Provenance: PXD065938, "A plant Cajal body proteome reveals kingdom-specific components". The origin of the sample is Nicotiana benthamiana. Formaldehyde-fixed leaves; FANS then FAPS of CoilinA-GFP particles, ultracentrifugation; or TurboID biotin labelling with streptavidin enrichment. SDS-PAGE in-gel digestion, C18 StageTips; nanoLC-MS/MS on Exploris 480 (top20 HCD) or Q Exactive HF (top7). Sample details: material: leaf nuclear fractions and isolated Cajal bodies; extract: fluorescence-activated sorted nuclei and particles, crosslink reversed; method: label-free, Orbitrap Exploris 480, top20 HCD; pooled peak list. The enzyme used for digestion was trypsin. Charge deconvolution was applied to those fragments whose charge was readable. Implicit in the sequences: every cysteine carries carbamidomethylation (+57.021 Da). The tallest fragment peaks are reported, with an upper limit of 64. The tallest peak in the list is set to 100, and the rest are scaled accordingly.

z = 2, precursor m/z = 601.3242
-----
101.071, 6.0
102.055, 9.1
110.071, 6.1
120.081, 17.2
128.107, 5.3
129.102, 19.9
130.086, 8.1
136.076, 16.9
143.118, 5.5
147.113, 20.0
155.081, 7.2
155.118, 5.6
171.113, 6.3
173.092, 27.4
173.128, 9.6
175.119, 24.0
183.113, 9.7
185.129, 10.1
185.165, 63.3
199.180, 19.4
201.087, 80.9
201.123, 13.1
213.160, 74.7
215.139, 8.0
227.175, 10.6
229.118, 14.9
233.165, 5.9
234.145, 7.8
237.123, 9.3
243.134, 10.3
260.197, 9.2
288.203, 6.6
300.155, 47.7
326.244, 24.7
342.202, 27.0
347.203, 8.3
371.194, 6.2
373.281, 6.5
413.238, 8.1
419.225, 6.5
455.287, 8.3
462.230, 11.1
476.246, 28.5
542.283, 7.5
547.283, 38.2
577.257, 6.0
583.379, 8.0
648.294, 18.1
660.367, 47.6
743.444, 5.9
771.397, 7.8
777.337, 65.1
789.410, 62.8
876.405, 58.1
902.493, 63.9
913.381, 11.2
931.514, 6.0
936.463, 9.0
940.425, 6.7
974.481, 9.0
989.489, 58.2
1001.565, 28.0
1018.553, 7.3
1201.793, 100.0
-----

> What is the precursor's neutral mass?
Mass (neutral) 1200.634 Da, computed as (m/z − 1.00728) × 2.

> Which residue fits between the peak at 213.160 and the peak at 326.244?
For a gap of 113.084, the match is leucine or isoleucine (L/I), with residue mass 113.084.

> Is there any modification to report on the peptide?
No.

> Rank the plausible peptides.
VLLVEADDATR (0.99)

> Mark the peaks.
102.055  immonium E
175.119  y1
185.165  a2
213.160  b2
300.155  int(VEA)
326.244  b3
342.202  int(LVE)
347.203  y3
413.238  int(LVEA)
455.287  int(LLVE)
462.230  y4
577.257  y5
648.294  y6
777.337  y7
876.405  y8
989.489  y9

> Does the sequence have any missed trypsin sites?
No missed sites.

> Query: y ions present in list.
y1, y3, y4, y5, y6, y7, y8 and y9.

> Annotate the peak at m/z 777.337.
The ion y7 accounts for m/z 777.337: the last 7 residues (EADDATR), charge 1+.

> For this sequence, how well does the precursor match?
A theoretical m/z of 601.3248 puts the error at -1.0 ppm.